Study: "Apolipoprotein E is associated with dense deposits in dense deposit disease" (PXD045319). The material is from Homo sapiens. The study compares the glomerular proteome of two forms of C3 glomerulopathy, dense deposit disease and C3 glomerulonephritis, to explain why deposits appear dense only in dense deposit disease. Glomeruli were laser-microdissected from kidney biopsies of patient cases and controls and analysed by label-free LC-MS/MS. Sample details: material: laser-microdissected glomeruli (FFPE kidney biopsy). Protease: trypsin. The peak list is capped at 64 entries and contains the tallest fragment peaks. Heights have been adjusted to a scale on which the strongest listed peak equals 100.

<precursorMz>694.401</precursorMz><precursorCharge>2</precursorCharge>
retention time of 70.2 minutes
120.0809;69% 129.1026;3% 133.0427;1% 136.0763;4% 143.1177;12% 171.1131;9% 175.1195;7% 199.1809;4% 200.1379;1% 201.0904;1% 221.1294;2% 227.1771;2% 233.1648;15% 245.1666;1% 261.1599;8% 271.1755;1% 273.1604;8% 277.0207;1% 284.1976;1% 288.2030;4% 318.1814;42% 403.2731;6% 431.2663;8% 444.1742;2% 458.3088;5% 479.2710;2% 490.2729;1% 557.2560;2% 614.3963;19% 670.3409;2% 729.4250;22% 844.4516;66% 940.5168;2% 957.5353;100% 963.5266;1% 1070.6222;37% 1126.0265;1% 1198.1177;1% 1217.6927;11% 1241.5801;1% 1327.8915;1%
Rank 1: GLFIIDDK[+27.9949]GILR 90%
Molecular formula: C64H106N16O18
Monoisotopic mass: 1386.7871 Da
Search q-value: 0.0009
Measured neutral mass: 1386.787 Da
Marked peaks: 120.0809 is Imm-F, 143.1177 is a2, 171.1131 is b2, 175.1195 is y1, 199.1809 is internal II-CO, 227.1771 is internal II, 233.1648 is internal LF-CO, 261.1599 is internal LF, 271.1755 is y2-NH3, 284.1976 is internal GIL, 288.2030 is y2, 318.1814 is b3, 403.2731 is a4, 431.2663 is b4, 444.1742 is internal DDK[+27.9949]G, 458.3088 is y4, 479.2710 is y8 2+, 614.3963 is y5, 729.4250 is y6, 844.4516 is y7, 940.5168 is y8-NH3, 957.5353 is y8, 1070.6222 is y9, 1217.6927 is y10